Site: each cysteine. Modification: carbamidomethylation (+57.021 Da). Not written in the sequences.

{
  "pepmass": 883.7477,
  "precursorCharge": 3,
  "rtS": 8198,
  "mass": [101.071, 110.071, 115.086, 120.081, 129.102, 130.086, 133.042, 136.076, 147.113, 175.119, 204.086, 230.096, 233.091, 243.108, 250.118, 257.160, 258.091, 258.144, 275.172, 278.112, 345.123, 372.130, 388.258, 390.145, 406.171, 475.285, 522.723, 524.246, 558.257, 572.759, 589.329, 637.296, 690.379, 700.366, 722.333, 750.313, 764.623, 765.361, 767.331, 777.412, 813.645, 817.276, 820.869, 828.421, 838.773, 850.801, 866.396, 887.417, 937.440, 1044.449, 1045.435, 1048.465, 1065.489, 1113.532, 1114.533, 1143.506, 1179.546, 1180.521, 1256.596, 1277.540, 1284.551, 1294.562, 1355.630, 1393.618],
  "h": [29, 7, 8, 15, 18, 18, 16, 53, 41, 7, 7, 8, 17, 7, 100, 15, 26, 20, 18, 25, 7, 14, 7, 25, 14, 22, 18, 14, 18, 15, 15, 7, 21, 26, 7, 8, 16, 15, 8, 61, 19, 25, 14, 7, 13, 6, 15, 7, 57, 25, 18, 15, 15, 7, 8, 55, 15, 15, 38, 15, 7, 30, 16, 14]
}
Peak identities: 147.113 -> y1 +K, 275.172 -> y2 +Q, 388.258 -> y3 +L, 475.285 -> y4 +S, 589.329 -> y5 +N, 690.379 -> y6 +T, 777.412 -> y7 +S, 937.440 -> y8 +C, 1065.489 -> y9 +Q, 1180.521 -> y10 +N[+0.9840], 1294.562 -> y11 +N, 1393.618 -> y12 +V, 278.112 -> b2 +NY, 406.171 -> b3 +Q, 1044.449 -> b9, 522.723 -> b9²⁺, 1143.506 -> b10 +V, 1256.596 -> b11 +I, 129.102 -> y1-H2O, 130.086 -> y1-NH3, 257.160 -> y2-H2O, 258.144 -> y2-NH3, 1048.465 -> y9-NH3, 524.246 -> y9-H2O²⁺, 1277.540 -> y11-NH3, 1113.532 -> y20-H2O²⁺, 250.118 -> a2, 101.071 -> imm Q, 110.071 -> imm H, 133.042 -> imm C(cam), 136.076 -> imm Y
Top hit: NYQDSLGHEVIVNN[+0.9840]QCSTNSLQK (prob. 55%); alternatively NYQDSLGHEVIVN[+0.9840]NQCSTNSLQK (prob. 40%)
Too few site-determining ions to place the modification firmly.
Protein: A-kinase anchor protein 4 (AKAP4, Q5JQC9)
Protein positions: 750-772
Taxon: Homo sapiens

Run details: The specimen is from Homo sapiens. Part of the Human Proteome Project chromosome-centric effort to find missing proteins in ejaculated human spermatozoa. Sperm proteins were fractionated and analysed by shotgun LC-MS/MS, with candidate missing proteins validated by targeted LC-SRM and antibody-based methods. Recorded for this sample: material: ejaculated spermatozoa. For these spectra the fragmentation method was HCD.